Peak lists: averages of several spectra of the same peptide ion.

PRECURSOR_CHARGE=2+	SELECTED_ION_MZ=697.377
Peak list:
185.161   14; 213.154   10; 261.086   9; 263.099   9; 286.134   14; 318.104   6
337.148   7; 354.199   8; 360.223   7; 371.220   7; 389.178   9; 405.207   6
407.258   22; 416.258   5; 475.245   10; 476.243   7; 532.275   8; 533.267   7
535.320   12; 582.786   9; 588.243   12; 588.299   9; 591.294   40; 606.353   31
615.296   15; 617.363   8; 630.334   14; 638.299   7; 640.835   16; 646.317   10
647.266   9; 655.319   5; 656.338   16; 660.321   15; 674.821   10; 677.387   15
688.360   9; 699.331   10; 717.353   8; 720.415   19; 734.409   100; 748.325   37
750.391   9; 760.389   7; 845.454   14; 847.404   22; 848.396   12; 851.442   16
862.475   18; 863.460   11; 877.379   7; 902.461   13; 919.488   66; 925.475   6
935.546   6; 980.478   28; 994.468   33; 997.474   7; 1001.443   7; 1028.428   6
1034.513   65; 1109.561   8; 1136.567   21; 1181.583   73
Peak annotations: 407.258 is y3+ +FLK, 535.320 is y4+ +Q, 606.353 is y5+ +A, 677.387 is y6+ +A, 734.409 is y7+ +G, 862.475 is y8+ +Q, 919.488 is y9+ +G, 1034.513 is y10+ +D, 1181.583 is y11+ +F, 591.294 is y11++, 640.835 is y12++ +V, 213.154 is b2+ +LV, 360.223 is b3+ +F, 475.245 is b4+ +D, 532.275 is b5+ +G, 660.321 is b6+ +Q, 717.353 is b7+ +G, 845.454 is y8-NH3+, 902.461 is y9-NH3+, 582.786 is y11-NH3++, 699.331 is b7-H2O+, 185.161 is a2+, 688.360 is precursor-H2O++, 263.099 is internal FD
Leading candidate: LVFDGQGAAQFLK
P(correct): 0.99
Modified residues: none
Chemical formula: C65H100N16O18
Calculated monoisotopic mass: 1392.7402 Da
Bonds covered: 10 of 12

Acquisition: Sample species: Zea mays. Precursors were fragmented using CID.